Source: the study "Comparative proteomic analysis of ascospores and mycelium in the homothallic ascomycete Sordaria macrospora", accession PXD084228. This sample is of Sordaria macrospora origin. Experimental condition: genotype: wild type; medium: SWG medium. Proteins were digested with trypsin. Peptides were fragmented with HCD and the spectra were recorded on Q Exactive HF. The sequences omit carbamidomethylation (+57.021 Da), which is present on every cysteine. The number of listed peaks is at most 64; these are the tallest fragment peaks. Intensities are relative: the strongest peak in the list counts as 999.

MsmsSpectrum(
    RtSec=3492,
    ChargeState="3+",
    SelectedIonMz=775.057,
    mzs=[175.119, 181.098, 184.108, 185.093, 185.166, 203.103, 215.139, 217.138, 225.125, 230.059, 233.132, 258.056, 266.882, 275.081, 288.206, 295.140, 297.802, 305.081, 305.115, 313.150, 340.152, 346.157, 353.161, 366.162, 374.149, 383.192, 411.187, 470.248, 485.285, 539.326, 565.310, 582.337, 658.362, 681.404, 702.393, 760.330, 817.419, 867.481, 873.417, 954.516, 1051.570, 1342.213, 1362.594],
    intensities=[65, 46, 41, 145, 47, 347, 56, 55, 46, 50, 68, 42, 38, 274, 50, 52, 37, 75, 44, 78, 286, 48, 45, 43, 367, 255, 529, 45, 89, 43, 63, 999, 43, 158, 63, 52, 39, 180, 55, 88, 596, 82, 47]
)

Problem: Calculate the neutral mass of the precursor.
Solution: 2322.149 Da, which is the difference m/z − 1.00728 multiplied by 3.

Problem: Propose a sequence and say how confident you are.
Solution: {"CNVIGTDISPSQPSWVPPNVR": "firm, 99%"}

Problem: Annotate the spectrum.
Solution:
175.12  y1
485.29  y4
582.34  y5
681.40  y6
867.48  y7
954.52  y8
1051.57  y9
275.08  b2
374.15  b3
760.33  b7
873.42  b8
565.31  y5-NH3
258.06  b2-NH3
346.16  a3
185.09  int SP
295.14  int PSQ-H2O
313.15  int PSQ

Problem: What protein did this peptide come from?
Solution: Methyltransferase (SMACR_09545, A0A8S8ZWZ3), residues 175 to 195.

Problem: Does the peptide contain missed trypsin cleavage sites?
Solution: No missed cleavages.